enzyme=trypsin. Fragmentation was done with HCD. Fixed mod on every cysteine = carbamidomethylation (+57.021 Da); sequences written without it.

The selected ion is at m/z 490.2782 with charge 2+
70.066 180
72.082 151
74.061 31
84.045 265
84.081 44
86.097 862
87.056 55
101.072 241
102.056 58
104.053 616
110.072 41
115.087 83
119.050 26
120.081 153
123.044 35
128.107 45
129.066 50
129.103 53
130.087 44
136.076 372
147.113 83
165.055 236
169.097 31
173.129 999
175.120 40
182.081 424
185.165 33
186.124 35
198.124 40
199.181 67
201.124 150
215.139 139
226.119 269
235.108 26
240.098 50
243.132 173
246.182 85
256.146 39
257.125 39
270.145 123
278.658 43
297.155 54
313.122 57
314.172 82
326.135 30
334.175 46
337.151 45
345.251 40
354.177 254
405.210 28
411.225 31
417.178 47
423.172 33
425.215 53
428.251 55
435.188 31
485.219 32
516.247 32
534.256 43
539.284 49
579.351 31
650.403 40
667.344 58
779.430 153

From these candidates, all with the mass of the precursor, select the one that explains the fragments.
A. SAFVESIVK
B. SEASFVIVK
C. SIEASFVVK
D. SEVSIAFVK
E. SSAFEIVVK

The answer is C. Counting the matched b and y ions gives 4 for A, 2 for B, 6 for C, 2 for D and 3 for E.

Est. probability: 99%
Matched peaks: 147.113 (y(1) +K); 246.182 (y(2) +V); 345.251 (y(3) +V); 579.351 (y(5) +SF); 779.430 (y(7) +EA); 201.124 (b(2) +SI); 129.103 (y(1)-H2O); 130.087 (y(1)-NH3); 173.129 (a(2)); 314.172 (internal-IEA); 334.175 (internal-SFV); 405.210 (internal-ASFV); 435.188 (internal-EASF); 72.082 (Imm-V); 84.045 (Imm-E-H2O); 84.081 (Imm-K-NH3); 86.097 (Imm-L/I); 102.056 (Imm-E); 120.081 (Imm-F)